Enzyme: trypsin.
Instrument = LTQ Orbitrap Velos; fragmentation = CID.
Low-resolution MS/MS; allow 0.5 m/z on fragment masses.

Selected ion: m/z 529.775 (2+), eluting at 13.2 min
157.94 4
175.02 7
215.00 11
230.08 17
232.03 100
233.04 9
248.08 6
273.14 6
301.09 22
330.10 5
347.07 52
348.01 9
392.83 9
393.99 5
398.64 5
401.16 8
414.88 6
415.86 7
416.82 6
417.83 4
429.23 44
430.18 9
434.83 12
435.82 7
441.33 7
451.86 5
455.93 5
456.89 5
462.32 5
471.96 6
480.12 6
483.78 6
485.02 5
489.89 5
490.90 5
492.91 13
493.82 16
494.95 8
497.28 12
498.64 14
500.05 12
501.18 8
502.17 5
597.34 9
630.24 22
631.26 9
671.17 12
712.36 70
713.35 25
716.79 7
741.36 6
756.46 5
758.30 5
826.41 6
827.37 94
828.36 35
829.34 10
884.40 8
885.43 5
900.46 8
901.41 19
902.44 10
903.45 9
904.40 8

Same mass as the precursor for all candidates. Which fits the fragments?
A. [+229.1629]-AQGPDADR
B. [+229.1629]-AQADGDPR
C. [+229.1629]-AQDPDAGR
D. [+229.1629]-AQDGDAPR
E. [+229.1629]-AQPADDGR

E
b and y ions with a match: 6 for A, 7 for B, 10 for C, 8 for D and 12 for E.

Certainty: 99%
Annotation:
- 175.02: y1
- 215.00: y2-NH3
- 232.03: y2
- 273.14: a1
- 301.09: b1
- 330.10: y3-NH3
- 347.07: y3
- 401.16: a2
- 429.23: b2
- 430.18: b2 M+1
- 597.34: b4
- 630.24: y6
- 631.26: y6 M+1
- 712.36: b5
- 713.35: b5 M+1
- 741.36: y7-NH3
- 758.30: y7
- 827.37: b6
- 828.36: b6 M+1
- 884.40: b7
- 885.43: b7 M+1